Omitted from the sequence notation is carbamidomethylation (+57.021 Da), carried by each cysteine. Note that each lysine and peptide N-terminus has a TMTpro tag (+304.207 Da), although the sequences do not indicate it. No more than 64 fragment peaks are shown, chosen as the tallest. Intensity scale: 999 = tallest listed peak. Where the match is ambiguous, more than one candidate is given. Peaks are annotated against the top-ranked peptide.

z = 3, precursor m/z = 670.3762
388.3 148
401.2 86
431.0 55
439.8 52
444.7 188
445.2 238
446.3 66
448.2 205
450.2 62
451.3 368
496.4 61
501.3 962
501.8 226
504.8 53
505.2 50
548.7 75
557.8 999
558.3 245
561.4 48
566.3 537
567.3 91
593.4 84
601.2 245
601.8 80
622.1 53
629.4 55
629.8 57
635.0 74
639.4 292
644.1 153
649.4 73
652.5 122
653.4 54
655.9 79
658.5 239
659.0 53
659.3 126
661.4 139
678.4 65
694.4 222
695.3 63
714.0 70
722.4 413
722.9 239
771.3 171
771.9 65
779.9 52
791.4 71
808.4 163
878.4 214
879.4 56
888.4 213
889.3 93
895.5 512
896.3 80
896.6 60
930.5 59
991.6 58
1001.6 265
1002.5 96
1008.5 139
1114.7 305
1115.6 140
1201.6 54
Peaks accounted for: 451.3 -> y1 +K, 566.3 -> y2 +D, 694.4 -> y3 +Q, 808.4 -> y4 +N, 895.5 -> y5 +S, 448.2 -> y5++, 1008.5 -> y6 +I, 504.8 -> y6++, 561.4 -> y7++ +L, 678.4 -> b5, 888.4 -> b7 +PL, 445.2 -> b7++, 1001.6 -> b8 +L, 501.3 -> b8++, 1114.7 -> b9 +I, 557.8 -> b9++, 1201.6 -> b10 +S, 601.2 -> b10++, 658.5 -> b11++ +N, 722.4 -> b12++ +Q, 779.9 -> b13++ +D, 791.4 -> y4-NH3, 878.4 -> y5-NH3, 991.6 -> y6-NH3, 649.4 -> b11-H2O++, 567.3 -> y2 iso1, 695.3 -> y3 iso1, 879.4 -> y5-NH3 iso1, 889.3 -> b7 iso1, 896.3 -> y5 iso1, 1002.5 -> b8 iso1, 1115.6 -> b9 iso1
Putative peptide: DGSGGPLLISNQDK
P(correct): 99%
PTMs: only the fixed ones
Mass error: -0.9 ppm
Share of listed intensity explained: 68%
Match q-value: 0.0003
From protein: Trypsin-co-occurring domain-containing protein (KY5_6581, A0A291QIP9)
Species: Streptomyces formicae
Neutral mass: 2008.107 Da
Residues the ladder does not order: D1-G5, P6-L7

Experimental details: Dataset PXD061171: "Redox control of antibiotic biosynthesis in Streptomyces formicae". Sample: Streptomyces formicae. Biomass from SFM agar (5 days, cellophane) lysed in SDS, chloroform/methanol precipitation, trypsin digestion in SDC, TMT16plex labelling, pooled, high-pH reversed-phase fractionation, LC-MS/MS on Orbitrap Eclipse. Sample details: material: whole-cell biomass; medium: SFM agar; time: 5 days growth. The proteins had been digested by trypsin. Measured on Orbitrap Eclipse (CID). Fragment masses are of low resolution, good to about 0.5 m/z.